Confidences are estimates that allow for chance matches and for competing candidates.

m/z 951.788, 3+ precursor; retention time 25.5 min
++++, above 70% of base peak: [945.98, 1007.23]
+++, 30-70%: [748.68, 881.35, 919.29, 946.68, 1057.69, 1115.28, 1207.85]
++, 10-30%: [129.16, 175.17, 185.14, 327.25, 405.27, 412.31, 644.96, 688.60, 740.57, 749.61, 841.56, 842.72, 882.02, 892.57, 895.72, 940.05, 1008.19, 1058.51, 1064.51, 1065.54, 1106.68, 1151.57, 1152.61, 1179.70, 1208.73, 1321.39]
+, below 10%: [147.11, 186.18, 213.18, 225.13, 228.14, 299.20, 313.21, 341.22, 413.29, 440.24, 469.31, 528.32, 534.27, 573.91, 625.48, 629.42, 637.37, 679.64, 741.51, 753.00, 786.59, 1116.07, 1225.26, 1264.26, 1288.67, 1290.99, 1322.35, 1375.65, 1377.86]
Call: VLGGLGKDTPPQGEESHSGDGSTLETER
Probability correct: 99%
Alternatives: none
PTMs: none | Formula: C117H189N35O48 | Theoretical neutral mass: 2852.3424 Da | Intensity explained: 70% | Bond coverage: 18 of 27 | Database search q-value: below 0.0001 | Neutral mass: 2852.342 Da | Order not fixed by the main ion series: P10-E14, G19-D20, G21-S22, T23-L24, T26-E27
Peak annotations:
ion	m/z
y1	175.17
a2	185.14
b2	213.18
a4	299.20
b7^2	313.21
b4	327.25
y3	405.27
a5 or b9-H2O^2	412.31
b5	440.24
a6	469.31
y4	534.27
b7	625.48
y5-H2O	629.42
y12^2	644.96
y13^2	688.60
b8	740.57
b8+i	741.51
y6	748.68
y6+i	749.61
y14^2	753.00
y22^3	786.59
b9	841.56
y26^3	881.35
y8	892.57
b18^2	895.72
prec-H2O^3	945.98
y19^2	1007.23
y20^2	1057.69
y10	1064.51
y10+i	1065.54
y21^2	1115.28
y11	1151.57
y11+i	1152.61
y23^2	1207.85
b25^2	1225.26
y24^2	1264.26
y12	1288.67
y26^2	1321.39
y13	1375.65
y27^2	1377.86

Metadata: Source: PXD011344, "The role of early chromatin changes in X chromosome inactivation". The sample under study is from Mus musculus. Sample conditions: strain: TX1072 female embryonic stem cell line or derived clone; material: embryonic stem cell nuclear extract; extract: anti-FLAG immunoprecipitation, on-bead digest. The digestion used trypsin. Instrument: Orbitrap Fusion; fragmentation: HCD. Low-resolution MS/MS; allow 0.5 m/z on fragment masses.